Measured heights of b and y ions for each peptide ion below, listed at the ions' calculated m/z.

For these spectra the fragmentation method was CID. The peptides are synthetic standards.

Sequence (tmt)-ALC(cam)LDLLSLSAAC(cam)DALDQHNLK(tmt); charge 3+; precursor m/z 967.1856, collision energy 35
x=301.207 y=7 (b1)
x=302.205 y=2 (y3(2+))
x=370.734 y=15 (y4(2+))
x=376.276 y=58 (y1)
x=414.291 y=10 (b2)
x=434.764 y=9 (y5(2+))
x=489.360 y=44 (y2)
x=492.277 y=15 (y6(2+))
x=548.819 y=20 (y7(2+))
x=574.322 y=18 (b3)
x=584.338 y=54 (y8(2+))
x=603.403 y=86 (y3)
x=641.851 y=6 (y9(2+))
x=687.406 y=18 (b4)
x=721.867 y=18 (y10(2+))
x=740.462 y=71 (y4)
x=757.385 y=37 (y11(2+))
x=792.904 y=25 (y12(2+))
x=802.433 y=100 (b5)
x=836.420 y=36 (y13(2+))
x=868.520 y=44 (y5)
x=892.962 y=16 (y14(2+))
x=915.517 y=81 (b6)
x=936.478 y=61 (y15(2+))
x=983.547 y=60 (y6)
x=993.020 y=9 (y16(2+))
x=1028.601 y=76 (b7)
x=1049.562 y=40 (y17(2+))
x=1096.631 y=35 (y7)
x=1107.075 y=3 (y18(2+))
x=1115.633 y=30 (b8)
x=1149.077 y=22 (b19(2+))
x=1167.668 y=23 (y8)
x=1206.099 y=50 (b20(2+))
x=1228.717 y=18 (b9)
x=1243.633 y=6 (y20(2+))
x=1262.641 y=67 (b21(2+))
x=1282.695 y=27 (y9)
x=1300.175 y=8 (y21(2+))
x=1315.749 y=21 (b10)
x=1386.786 y=8 (b11)
x=1442.726 y=32 (y10)
x=1457.823 y=23 (b12)
x=1513.763 y=20 (y11)
x=1584.800 y=12 (y12)
x=1617.854 y=5 (b13)
x=1671.832 y=13 (y13)
x=1732.881 y=25 (b14)
x=1784.916 y=3 (y14)
x=1803.918 y=8 (b15)
x=1871.948 y=4 (y15)
x=1917.002 y=7 (b16)

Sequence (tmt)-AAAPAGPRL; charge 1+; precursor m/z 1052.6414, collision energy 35
x=301.207 y=8 (b1)
x=372.244 y=42 (b2)
x=385.256 y=4 (y3)
x=442.277 y=11 (y4)
x=443.282 y=100 (b3)
x=513.314 y=3 (y5)
x=540.334 y=11 (b4)
x=610.367 y=30 (y6)
x=611.371 y=56 (b5)
x=668.393 y=55 (b6)
x=681.404 y=19 (y7)
x=752.441 y=10 (y8)
x=765.446 y=5 (b7)
x=921.547 y=74 (b8)

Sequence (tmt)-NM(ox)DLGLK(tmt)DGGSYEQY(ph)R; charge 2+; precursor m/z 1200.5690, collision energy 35
x=546.207 y=3 (y3)
x=606.275 y=21 (b3)
x=719.360 y=4 (b4)
x=756.340 y=2 (y10(2+))
x=776.381 y=2 (b5)
x=838.313 y=2 (y5)
x=889.465 y=4 (b6)
x=897.935 y=8 (y13(2+))
x=925.345 y=4 (y6)
x=982.367 y=2 (y7)
x=991.998 y=1 (b14(2+))
x=1028.966 y=2 (y15(2+))
x=1039.388 y=100 (y8)
x=1113.513 y=6 (b15(2+))
x=1154.415 y=14 (y9)
x=1246.723 y=6 (b7)
x=1361.750 y=72 (b8)
x=1418.771 y=1 (b9)
x=1475.793 y=1 (b10)
x=1511.673 y=3 (y10)
x=1562.825 y=1 (b11)
x=1624.757 y=1 (y11)
x=1681.778 y=3 (y12)
x=1725.888 y=1 (b12)
x=1794.863 y=19 (y13)
x=1854.931 y=3 (b13)

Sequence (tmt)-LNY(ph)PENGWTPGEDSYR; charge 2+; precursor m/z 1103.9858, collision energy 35
x=343.254 y=9 (b1)
x=425.214 y=35 (y3)
x=457.297 y=14 (b2)
x=540.241 y=14 (y4)
x=584.257 y=3 (y10(2+))
x=641.278 y=1 (y11(2+))
x=669.284 y=3 (y5)
x=700.327 y=35 (b3)
x=705.800 y=2 (y12(2+))
x=726.305 y=5 (y6)
x=797.380 y=2 (b4)
x=823.358 y=100 (y7)
x=924.406 y=32 (y8)
x=926.422 y=22 (b5)
x=932.862 y=3 (y15(2+))
x=1040.465 y=56 (b6)
x=1097.487 y=2 (b7)
x=1110.485 y=5 (y9)
x=1167.506 y=74 (y10)
x=1281.549 y=13 (y11)
x=1283.566 y=19 (b8)
x=1384.614 y=6 (b9)
x=1410.592 y=1 (y12)
x=1481.666 y=2 (b10)
x=1507.645 y=14 (y13)
x=1538.688 y=1 (b11)
x=1667.730 y=8 (b12)
x=1750.674 y=2 (y14)
x=1782.757 y=24 (b13)
x=1864.717 y=5 (y15)

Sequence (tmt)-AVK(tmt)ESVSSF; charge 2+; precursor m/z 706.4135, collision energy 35
x=253.118 y=3 (y2)
x=301.207 y=14 (b1)
x=340.150 y=1 (y3)
x=400.276 y=11 (b2)
x=443.792 y=54 (b4(2+))
x=487.308 y=80 (b5(2+))
x=536.842 y=85 (b6(2+))
x=580.358 y=100 (b7(2+))
x=623.874 y=56 (b8(2+))
x=757.534 y=6 (b3)
x=886.576 y=7 (b4)
x=973.608 y=8 (b5)
x=1012.551 y=23 (y7)
x=1072.677 y=10 (b6)
x=1111.620 y=19 (y8)
x=1159.709 y=3 (b7)

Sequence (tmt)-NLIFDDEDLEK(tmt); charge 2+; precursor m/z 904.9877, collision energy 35
x=344.213 y=33 (b1)
x=376.276 y=35 (y1)
x=457.297 y=54 (b2)
x=505.318 y=12 (y2)
x=570.381 y=58 (b3)
x=618.402 y=100 (y3)
x=620.301 y=1 (y8(2+))
x=717.450 y=23 (b4)
x=733.429 y=20 (y4)
x=832.477 y=98 (b5)
x=862.472 y=59 (y5)
x=947.504 y=62 (b6)
x=977.499 y=90 (y6)
x=1076.546 y=15 (b7)
x=1092.526 y=33 (y7)
x=1191.573 y=81 (b8)
x=1239.594 y=86 (y8)
x=1304.657 y=9 (b9)
x=1352.678 y=33 (y9)
x=1433.700 y=21 (b10)
x=1465.762 y=14 (y10)

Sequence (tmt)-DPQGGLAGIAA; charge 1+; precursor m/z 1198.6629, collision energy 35
x=345.197 y=4 (b1)
x=570.308 y=8 (b3)
x=627.330 y=7 (b4)
x=684.351 y=18 (b5)
x=797.435 y=36 (b6)
x=854.473 y=30 (y10)
x=868.473 y=42 (b7)
x=925.494 y=63 (b8)
x=1038.578 y=100 (b9)
x=1109.615 y=66 (b10)

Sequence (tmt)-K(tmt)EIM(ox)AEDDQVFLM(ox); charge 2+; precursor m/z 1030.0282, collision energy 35
x=426.206 y=4 (y3)
x=525.274 y=1 (y4)
x=587.428 y=3 (b1)
x=588.839 y=3 (b6(2+))
x=646.352 y=13 (b7(2+))
x=653.333 y=2 (y5)
x=703.866 y=19 (b8(2+))
x=716.471 y=4 (b2)
x=767.895 y=24 (b9(2+))
x=768.360 y=14 (y6)
x=817.429 y=47 (b10(2+))
x=829.555 y=4 (b3)
x=883.387 y=2 (y7)
x=890.963 y=100 (b11(2+))
x=947.505 y=78 (b12(2+))
x=976.590 y=4 (b4)
x=1012.429 y=2 (y8)
x=1047.627 y=2 (b5)
x=1176.670 y=4 (b6)
x=1291.697 y=8 (b7)
x=1343.586 y=2 (y11)
x=1406.724 y=10 (b8)
x=1534.782 y=4 (b9)
x=1633.851 y=10 (b10)
x=1780.919 y=3 (b11)

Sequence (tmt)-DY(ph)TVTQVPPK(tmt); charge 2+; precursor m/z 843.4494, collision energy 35
x=345.197 y=2 (b1)
x=376.276 y=38 (y1)
x=473.328 y=12 (y2)
x=570.381 y=97 (y3)
x=588.227 y=2 (b2)
x=669.450 y=13 (y4)
x=671.354 y=1 (y9(2+))
x=689.274 y=2 (b3)
x=788.343 y=8 (b4)
x=797.508 y=3 (y5)
x=889.391 y=2 (b5)
x=898.556 y=6 (y6)
x=997.624 y=1 (y7)
x=1017.449 y=18 (b6)
x=1098.672 y=8 (y8)
x=1116.518 y=100 (b7)
x=1213.570 y=3 (b8)
x=1310.623 y=1 (b9)
x=1341.702 y=2 (y9)

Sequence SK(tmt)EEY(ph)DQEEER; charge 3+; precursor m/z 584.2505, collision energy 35
x=175.119 y=10 (y1)
x=217.106 y=2 (y3(2+))
x=223.152 y=1 (b2(2+))
x=287.674 y=2 (b3(2+))
x=304.162 y=30 (y2)
x=352.195 y=5 (b4(2+))
x=403.170 y=5 (y6(2+))
x=433.204 y=23 (y3)
x=445.297 y=15 (b2)
x=473.710 y=17 (b5(2+))
x=524.685 y=13 (y7(2+))
x=531.223 y=85 (b6(2+))
x=562.247 y=100 (y4)
x=574.340 y=21 (b3)
x=589.206 y=1 (y8(2+))
x=595.252 y=7 (b7(2+))
x=653.727 y=6 (y9(2+))
x=659.774 y=11 (b8(2+))
x=690.305 y=28 (y5)
x=703.382 y=7 (b4)
x=724.295 y=25 (b9(2+))
x=788.816 y=16 (b10(2+))
x=805.332 y=16 (y6)
x=832.356 y=2 (y10(2+))
x=946.412 y=4 (b5)
x=1048.362 y=7 (y7)
x=1061.439 y=2 (b6)
x=1177.405 y=2 (y8)

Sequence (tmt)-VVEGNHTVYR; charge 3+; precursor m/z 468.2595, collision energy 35
x=175.119 y=15 (y1)
x=219.129 y=4 (y3(2+))
x=329.239 y=46 (b1)
x=338.182 y=54 (y2)
x=395.204 y=42 (y6(2+))
x=423.714 y=100 (y7(2+))
x=428.307 y=15 (b2)
x=433.240 y=58 (b6(2+))
x=437.251 y=58 (y3)
x=483.764 y=27 (b7(2+))
x=533.298 y=8 (b8(2+))
x=537.770 y=8 (y9(2+))
x=538.298 y=100 (y4)
x=557.350 y=92 (b3)
x=614.371 y=23 (b4)
x=675.357 y=12 (y5)
x=728.414 y=50 (b5)

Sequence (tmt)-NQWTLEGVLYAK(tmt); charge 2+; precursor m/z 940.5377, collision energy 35
x=344.213 y=14 (b1)
x=376.276 y=41 (y1)
x=447.313 y=37 (y2)
x=472.272 y=33 (b2)
x=610.376 y=61 (y3)
x=611.866 y=12 (y9(2+))
x=658.351 y=39 (b3)
x=723.460 y=69 (y4)
x=759.399 y=45 (b4)
x=768.935 y=3 (y11(2+))
x=822.529 y=28 (y5)
x=872.483 y=43 (b5)
x=879.550 y=100 (y6)
x=1001.525 y=91 (b6)
x=1008.593 y=46 (y7)
x=1058.547 y=31 (b7)
x=1121.677 y=42 (y8)
x=1157.615 y=66 (b8)
x=1222.724 y=56 (y9)
x=1270.699 y=49 (b9)
x=1408.804 y=34 (y10)
x=1433.763 y=25 (b10)
x=1504.800 y=23 (b11)
x=1536.862 y=12 (y11)

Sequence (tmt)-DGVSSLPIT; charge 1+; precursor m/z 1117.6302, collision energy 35
x=345.197 y=3 (b1)
x=402.219 y=3 (b2)
x=501.287 y=11 (b3)
x=588.319 y=11 (b4)
x=675.351 y=41 (b5)
x=788.435 y=100 (b6)
x=885.488 y=8 (b7)
x=998.572 y=47 (b8)